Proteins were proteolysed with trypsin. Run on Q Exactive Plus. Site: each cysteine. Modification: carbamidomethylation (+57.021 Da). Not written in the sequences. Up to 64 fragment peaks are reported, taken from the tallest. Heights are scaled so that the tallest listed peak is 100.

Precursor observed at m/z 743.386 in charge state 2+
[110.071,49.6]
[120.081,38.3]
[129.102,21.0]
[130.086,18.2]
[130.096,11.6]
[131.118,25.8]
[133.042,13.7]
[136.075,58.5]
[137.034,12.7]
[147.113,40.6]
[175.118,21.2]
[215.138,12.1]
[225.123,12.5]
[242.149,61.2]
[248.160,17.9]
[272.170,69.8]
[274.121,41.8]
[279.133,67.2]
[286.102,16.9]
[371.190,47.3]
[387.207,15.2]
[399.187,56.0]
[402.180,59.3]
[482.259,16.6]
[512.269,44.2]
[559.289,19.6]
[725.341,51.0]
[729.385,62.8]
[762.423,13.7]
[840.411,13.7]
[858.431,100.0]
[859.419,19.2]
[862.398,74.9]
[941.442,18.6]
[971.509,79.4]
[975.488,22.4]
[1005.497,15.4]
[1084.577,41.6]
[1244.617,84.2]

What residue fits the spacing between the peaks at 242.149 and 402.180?
Between the peaks lies a gap of 160.031, matching cysteine (C) with carbamidomethylation, for which the residue mass is 160.031.

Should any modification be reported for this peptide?
Negative.

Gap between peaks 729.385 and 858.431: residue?
The match is glutamate (E): gap 129.046, residue mass 129.043.

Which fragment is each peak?
y1 175.118
y2 272.170
y7 729.385
y8 858.431
y9 971.509
y11 1244.617
b2 242.149
b3 402.180
y8-H2O 840.411
b2-NH3 225.123
internal CLI 387.207
imm. C(cam) 133.042

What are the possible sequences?
LQCLIEGLSAEPR (fairly high, 90%)

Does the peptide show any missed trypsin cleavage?
Missed cleavages: none.

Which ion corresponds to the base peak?
The m/z 858.431 peak is y8, meaning the last 8 residues (EGLSAEPR), charge 1+.

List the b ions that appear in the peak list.
b2 and b3.

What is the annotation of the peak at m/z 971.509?
The annotation at m/z 971.509 is y9, which stands for the last 9 residues (IEGLSAEPR), charge 1+.